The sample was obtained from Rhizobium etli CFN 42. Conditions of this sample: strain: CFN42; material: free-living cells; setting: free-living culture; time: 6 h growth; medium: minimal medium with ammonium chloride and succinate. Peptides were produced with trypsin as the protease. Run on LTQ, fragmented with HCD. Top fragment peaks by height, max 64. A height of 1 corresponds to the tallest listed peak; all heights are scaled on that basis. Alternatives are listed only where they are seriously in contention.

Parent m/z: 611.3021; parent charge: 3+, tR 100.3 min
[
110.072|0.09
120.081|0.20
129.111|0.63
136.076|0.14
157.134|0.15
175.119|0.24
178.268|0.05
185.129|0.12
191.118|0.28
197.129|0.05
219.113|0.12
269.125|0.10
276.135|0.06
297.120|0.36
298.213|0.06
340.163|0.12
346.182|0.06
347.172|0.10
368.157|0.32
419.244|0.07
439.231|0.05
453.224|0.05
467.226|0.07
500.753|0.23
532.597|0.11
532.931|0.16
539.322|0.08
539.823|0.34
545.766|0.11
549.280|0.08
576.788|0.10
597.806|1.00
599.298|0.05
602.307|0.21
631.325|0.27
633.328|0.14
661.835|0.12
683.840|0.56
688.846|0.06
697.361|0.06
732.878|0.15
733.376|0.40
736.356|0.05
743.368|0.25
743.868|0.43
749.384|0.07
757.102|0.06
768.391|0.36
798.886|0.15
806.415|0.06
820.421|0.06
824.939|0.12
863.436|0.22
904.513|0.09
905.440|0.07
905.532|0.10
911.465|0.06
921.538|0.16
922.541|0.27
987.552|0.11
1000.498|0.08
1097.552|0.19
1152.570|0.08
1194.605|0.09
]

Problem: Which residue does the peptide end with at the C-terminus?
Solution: Arginine, symbol R.

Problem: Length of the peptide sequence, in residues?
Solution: It has 18 residues.

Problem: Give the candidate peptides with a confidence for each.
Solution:
* AFQYGAPPHGGAAFGIDR: very high

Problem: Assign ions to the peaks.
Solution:
110.072	imm(H)
120.081	imm(F)
136.076	imm(Y)
175.119	y1+
191.118	a2+
219.113	b2+
276.135	internal AFG
347.172	b3+
500.753	y10++
549.280	y11++
597.806	y12++
633.328	y13++
661.835	y14++
743.368	y15++
743.868	y15++ isotope
798.886	y16-NH3++
806.415	y8+
863.436	y9+
1000.498	y10+
1097.552	y11+
1194.605	y12+